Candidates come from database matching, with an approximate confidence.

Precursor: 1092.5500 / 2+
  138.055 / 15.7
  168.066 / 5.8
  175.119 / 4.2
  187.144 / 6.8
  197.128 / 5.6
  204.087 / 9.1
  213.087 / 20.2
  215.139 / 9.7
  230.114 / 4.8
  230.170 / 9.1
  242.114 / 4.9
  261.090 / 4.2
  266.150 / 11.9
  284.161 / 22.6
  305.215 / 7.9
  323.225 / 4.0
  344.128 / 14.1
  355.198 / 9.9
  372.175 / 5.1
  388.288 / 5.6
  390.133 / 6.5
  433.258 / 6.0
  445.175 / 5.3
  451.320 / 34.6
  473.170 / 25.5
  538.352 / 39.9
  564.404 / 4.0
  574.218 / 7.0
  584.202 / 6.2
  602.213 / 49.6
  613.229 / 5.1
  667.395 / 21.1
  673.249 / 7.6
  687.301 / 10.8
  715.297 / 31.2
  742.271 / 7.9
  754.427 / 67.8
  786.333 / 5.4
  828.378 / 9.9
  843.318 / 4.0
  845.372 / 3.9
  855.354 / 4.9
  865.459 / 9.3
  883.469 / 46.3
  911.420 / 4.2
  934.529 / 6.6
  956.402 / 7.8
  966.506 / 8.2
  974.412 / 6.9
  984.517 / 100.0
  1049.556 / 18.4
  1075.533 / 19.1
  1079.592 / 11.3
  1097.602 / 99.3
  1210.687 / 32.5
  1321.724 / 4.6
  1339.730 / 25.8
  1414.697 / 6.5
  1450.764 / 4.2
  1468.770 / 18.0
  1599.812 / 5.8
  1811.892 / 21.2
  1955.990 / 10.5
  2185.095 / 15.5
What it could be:
1) ITSAPDMEEILTESESK[TMTpro] - very strong
Modified residues: a TMTpro tag on K17
Molecular formula: C86[13C]7H155N19[15N]2O36S
Theoretical neutral mass: 2183.0840 Da
Cleavages seen: 13 of 16
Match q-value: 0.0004
Protein: Translin-associated protein X (Tsnax, Q9JHB5)
Species: Rattus norvegicus
Neutral mass: 2183.085 Da
Order not shown by the fragments: I1-T2, S3-A4, P5-D6
Assignments:
m/z 187.144: a2
m/z 197.128: b2-H2O
m/z 213.087: internal PD
m/z 215.139: b2
m/z 261.090: internal ME
m/z 284.161: b3-H2O
m/z 305.215: whole tag
m/z 344.128: internal PDM
m/z 355.198: b4-H2O
m/z 372.175: internal EEI
m/z 390.133: internal MEE
m/z 451.320: y1
m/z 473.170: internal PDME
m/z 538.352: y2
m/z 602.213: internal PDMEE
m/z 667.395: y3
m/z 715.297: internal PDMEEI
m/z 754.427: y4
m/z 845.372: b8
m/z 865.459: y5-H2O
m/z 883.469: y5
m/z 956.402: b9-H2O
m/z 966.506: y6-H2O
m/z 974.412: b9
m/z 984.517: y6
m/z 1079.592: y7-H2O
m/z 1097.602: y7
m/z 1210.687: y8
m/z 1321.724: y9-H2O
m/z 1339.730: y9
m/z 1450.764: y10-H2O
m/z 1468.770: y10
m/z 1599.812: y11
m/z 1811.892: y13

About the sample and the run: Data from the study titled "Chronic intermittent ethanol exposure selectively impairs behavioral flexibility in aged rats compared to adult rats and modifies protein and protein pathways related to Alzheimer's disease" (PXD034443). Species of origin: Rattus norvegicus. The sample: material: hippocampus; time: young adult (8 weeks old at start); tmt mix: ethanol gavage and water gavage rats; fraction: 7. Peptides were produced with trypsin as the protease. Spectra were acquired on Q Exactive HF.